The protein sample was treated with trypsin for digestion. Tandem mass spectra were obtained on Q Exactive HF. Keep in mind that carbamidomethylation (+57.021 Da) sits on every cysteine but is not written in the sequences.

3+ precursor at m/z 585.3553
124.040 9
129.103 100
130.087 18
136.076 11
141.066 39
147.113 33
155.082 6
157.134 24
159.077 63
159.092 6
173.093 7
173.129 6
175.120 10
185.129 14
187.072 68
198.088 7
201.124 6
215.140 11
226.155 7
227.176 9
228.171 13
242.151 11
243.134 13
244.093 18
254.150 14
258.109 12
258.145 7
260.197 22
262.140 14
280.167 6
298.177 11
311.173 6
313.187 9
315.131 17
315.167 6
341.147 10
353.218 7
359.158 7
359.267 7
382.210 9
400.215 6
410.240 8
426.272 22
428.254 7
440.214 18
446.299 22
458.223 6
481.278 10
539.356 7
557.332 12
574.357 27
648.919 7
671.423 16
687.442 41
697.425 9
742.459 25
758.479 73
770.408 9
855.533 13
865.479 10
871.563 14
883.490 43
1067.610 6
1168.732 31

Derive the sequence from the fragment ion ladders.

The precursor at m/z 585.3553 with charge 3+ has a neutral mass of 1753.044 Da.

y ions: C-terminus first, starting mass water plus a proton (19.018):
y1 147.113: +128.095 = K
y2 260.197: +113.084 = L/I
y3 359.267: +99.070 = V
y4 446.299: +87.032 = S
y5 574.357: +128.058 = Q
y6 687.442: +113.085 = L/I
y7 758.479: +71.037 = A
y8 871.563: +113.084 = L/I
y 1168.732: +297.169 = a stretch of undetermined residues
Gap between the last y ion and the whole peptide (MH+): 585.32 = a stretch of undetermined residues

b series (read from the N-terminus; start 1.007, a proton):
b 187.072: +186.065 = a gap that could be W, or A + D, or E + G
b 258.109: +71.037 = A
b 359.158: +101.049 = T
b 458.223: +99.065 = V
b 770.408: +312.185 = a mass that would fit R + R
b 883.490: +113.082 = L/I
b 1067.610: +184.120 = a gap that could be A + L/I

Joining the ladders at b 458.223 and y 1168.732: 128.10 = K
Joining the ladders at b 770.408 and y 1168.732: 184.08 = a gap that could be P + S

These steps get as far as <186.065>ATVK<184.08>LLALQSVLK, leaving the gaps open. I and L are not distinguished.

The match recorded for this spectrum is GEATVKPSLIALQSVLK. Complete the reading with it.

- GE: calculated 186.064, observed 186.065
- PS: calculated 184.085, observed 184.08
Whole peptide: calculated 1753.035 Da, measured 1753.044.

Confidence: very strong
Matched peaks: 129.10 = y1-H2O | 130.09 = y1-NH3 | 147.11 = y1 | 155.08 = int AT-H2O | 157.13 = int IA-CO | 159.08 = a2 | 173.09 = int AT | 173.13 = int TV-CO | 185.13 = int IA | 187.07 = b2 | 201.12 = int TV | 215.14 = y4-NH3 2+ | 226.16 = int KP | 227.18 = int LI | 228.17 = int VK | 242.15 = int LQ | 258.11 = b3 | 260.20 = y2 | 280.17 = int PSL-H2O | 298.18 = int PSL | 313.19 = int KPS | 315.17 = int QSV | 341.15 = b4-H2O | 359.16 = b4 | 359.27 = y3 | 426.27 = int TVKP | 428.25 = int LQSV | 440.21 = b5-H2O | 446.30 = y4 | 458.22 = b5 | 557.33 = y5-NH3 | 574.36 = y5 | 648.92 = y12 2+ | 687.44 = y6 | 758.48 = y7 | 770.41 = b8 | 865.48 = b9-H2O | 871.56 = y8 | 883.49 = b9 | 1067.61 = b11 | 1168.73 = y11